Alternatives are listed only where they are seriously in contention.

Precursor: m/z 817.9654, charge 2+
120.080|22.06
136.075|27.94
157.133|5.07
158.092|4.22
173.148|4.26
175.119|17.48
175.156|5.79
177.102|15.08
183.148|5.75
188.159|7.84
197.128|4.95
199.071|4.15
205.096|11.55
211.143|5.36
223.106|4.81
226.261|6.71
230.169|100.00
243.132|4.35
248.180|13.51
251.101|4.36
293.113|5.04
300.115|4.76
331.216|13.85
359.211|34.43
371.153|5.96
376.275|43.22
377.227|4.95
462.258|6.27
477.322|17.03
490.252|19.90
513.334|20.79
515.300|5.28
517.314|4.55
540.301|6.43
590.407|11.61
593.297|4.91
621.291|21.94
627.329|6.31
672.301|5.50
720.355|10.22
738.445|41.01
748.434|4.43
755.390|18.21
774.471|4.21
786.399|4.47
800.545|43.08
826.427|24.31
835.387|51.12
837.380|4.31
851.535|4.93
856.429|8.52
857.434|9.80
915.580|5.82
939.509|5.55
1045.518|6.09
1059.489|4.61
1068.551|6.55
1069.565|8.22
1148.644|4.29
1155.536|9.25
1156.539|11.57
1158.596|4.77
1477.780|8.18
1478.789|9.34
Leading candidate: [TMT6plex]-EMMVDPLLTK[TMT6plex] (99%)
PTMs: a TMT 6/10/11-plex tag on the N-terminus and a TMT 6/10/11-plex tag on K10
Elemental formula: C67[13C]8H129N13[15N]2O20S2
Precursor mass error: -1.6 ppm
Matched intensity: 47%
Bonds covered: 8 of 9
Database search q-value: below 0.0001
From protein: Probable ATP-dependent RNA helicase DHX35 (DHX35, Q9H5Z1)
Species: Homo sapiens
Neutral mass: 1633.916 Da
Order not fixed by the main ion series: P6-L7
Marked peaks: intact tag 230.17, a1 331.22, b1 359.21, y1 376.28, a2 462.26, y2 477.32, b2 490.25, y3 590.41, a3 593.30, b3 621.29, b4 720.36, y5 800.55, b5 835.39, y6 915.58, b7 1045.52, b8 1158.60

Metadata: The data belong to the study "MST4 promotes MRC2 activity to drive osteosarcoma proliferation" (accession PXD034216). This one is from Homo sapiens. Cell pellets lysed in SDT buffer, FASP trypsin digestion, TMT 6-plex labelling, high-pH reverse-phase fractionation, nanoLC C18 separation, Orbitrap data-dependent top10 HCD acquisition in positive mode. Experimental condition: strain: SaOS-2; material: osteosarcoma cells; tmt mix: MST4 overexpression and empty vector control, three replicates each. Protein digestion was performed with trypsin. Instrument: Orbitrap Fusion; fragmentation: HCD.